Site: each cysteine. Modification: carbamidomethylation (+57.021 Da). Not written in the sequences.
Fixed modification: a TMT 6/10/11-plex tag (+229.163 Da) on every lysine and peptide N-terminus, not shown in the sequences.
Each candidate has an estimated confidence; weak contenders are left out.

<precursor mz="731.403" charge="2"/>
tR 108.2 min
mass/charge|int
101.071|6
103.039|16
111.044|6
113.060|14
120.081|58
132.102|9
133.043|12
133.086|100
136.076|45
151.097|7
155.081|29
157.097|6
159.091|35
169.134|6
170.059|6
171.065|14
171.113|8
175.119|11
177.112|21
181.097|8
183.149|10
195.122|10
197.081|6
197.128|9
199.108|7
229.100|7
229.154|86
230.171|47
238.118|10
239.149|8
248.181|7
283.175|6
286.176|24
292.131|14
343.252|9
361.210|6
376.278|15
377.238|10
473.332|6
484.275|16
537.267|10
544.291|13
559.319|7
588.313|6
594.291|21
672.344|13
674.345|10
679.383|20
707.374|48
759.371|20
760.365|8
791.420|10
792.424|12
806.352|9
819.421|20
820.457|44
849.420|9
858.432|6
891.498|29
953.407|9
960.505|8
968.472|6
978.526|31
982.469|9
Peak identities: y1 +L 132.102, y2 +P 229.154, y3 +G 286.176, y5 +PT 484.275, b1 +F 377.238, b2 +C 537.267, b3 +G 594.291, b4 +L 707.374, b5 +L 820.457, b6 +A 891.498, b7 +S 978.526, a4 679.383, Imm-F 120.081, Imm-C(cam) 133.043, cleaved tag 230.171
Proposed peptide: FCGLLASPTGPL, 99%
Calculated mass: 1460.7900 Da; Intensity explained: 42%; Protein: Fc gamma binding protein (FCGBP, A0A3Q2I7S8); Location: 1159-1170; Organism: Equus caballus; Measured neutral mass: 1460.791 Da

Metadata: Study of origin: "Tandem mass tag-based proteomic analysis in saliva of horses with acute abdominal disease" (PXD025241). Biological source: Equus caballus. Conditions of this sample: material: saliva; mixed conditions: acute abdominal disease and healthy horses with pooled internal standard. Proteins were proteolysed with trypsin. What were the spectra measured on? Q Exactive Plus.